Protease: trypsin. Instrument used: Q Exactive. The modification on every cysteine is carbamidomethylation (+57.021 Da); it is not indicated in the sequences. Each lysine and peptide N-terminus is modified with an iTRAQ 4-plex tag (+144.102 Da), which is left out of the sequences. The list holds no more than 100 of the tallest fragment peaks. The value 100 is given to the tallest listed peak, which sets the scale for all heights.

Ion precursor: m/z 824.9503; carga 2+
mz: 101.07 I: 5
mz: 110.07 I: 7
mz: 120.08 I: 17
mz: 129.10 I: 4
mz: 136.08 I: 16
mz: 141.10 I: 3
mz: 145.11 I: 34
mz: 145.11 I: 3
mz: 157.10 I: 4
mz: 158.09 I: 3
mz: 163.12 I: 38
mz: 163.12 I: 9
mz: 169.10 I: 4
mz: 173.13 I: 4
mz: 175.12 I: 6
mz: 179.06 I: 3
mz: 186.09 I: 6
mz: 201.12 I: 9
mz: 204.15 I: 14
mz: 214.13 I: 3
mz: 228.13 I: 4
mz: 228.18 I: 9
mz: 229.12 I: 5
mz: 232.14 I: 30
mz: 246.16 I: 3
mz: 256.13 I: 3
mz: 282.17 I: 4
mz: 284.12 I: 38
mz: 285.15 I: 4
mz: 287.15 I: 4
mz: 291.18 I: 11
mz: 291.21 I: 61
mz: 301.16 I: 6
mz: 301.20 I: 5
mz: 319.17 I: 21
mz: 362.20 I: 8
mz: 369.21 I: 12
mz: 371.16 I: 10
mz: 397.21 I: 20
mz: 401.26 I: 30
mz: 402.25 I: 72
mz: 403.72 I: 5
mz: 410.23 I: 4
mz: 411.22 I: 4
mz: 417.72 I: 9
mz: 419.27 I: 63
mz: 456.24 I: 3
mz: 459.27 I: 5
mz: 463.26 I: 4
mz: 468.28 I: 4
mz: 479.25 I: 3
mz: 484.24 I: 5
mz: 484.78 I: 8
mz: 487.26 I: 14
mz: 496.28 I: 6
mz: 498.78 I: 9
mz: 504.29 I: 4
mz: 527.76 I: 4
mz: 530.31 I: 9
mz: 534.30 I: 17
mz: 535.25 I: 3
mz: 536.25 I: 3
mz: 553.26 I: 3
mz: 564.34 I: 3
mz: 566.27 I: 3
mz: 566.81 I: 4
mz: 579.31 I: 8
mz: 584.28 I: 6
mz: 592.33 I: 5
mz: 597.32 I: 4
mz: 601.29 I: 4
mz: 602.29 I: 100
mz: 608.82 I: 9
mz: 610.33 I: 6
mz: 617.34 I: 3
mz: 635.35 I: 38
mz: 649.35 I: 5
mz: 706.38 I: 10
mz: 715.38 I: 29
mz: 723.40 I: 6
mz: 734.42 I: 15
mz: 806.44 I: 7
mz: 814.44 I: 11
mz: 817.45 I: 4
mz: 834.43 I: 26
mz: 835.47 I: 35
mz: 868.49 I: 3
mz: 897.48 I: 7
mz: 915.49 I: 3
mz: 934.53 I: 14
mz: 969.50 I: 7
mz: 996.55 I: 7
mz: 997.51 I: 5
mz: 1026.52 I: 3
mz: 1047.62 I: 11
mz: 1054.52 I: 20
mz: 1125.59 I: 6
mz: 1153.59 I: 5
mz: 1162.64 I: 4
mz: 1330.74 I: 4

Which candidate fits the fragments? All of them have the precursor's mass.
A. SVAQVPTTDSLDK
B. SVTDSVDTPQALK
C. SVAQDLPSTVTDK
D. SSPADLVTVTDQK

SSPADLVTVTDQK, listed as D. The counts of b and y ions that match are 4 for A, 2 for B, 4 for C and 17 for D.

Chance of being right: 99%
Ion assignments: {"602.29": "b5+", "402.25": "y2-NH3+", "419.27": "y2+", "291.21": "y1+", "284.12": "internal-PAD", "635.35": "y4+", "835.47": "y6+", "145.11": "whole tag", "232.14": "b1+", "401.26": "y2-H2O+", "715.38": "b6+", "319.17": "b2+", "397.21": "internal-PADL", "534.30": "y3+", "734.42": "y5+", "487.26": "b4+", "204.15": "a1+", "934.53": "y7+", "291.18": "a2+", "814.44": "b7+", "1047.62": "y8+", "371.16": "internal-SPAD", "201.12": "internal-VT", "897.48": "b8-H2O+", "996.55": "b9-H2O+", "496.28": "internal-PADLV", "584.28": "b5-H2O+", "301.16": "b2-H2O+", "101.07": "immonium Q", "229.12": "internal-DL", "459.27": "a4+", "169.10": "internal-PA", "1162.64": "y9+", "173.13": "internal-VT-CO", "1330.74": "y11+", "817.45": "y6-H2O+", "597.32": "internal-PADLVT", "256.13": "internal-SPA", "915.49": "b8+", "141.10": "internal-PA-CO", "617.34": "y4-H2O+"}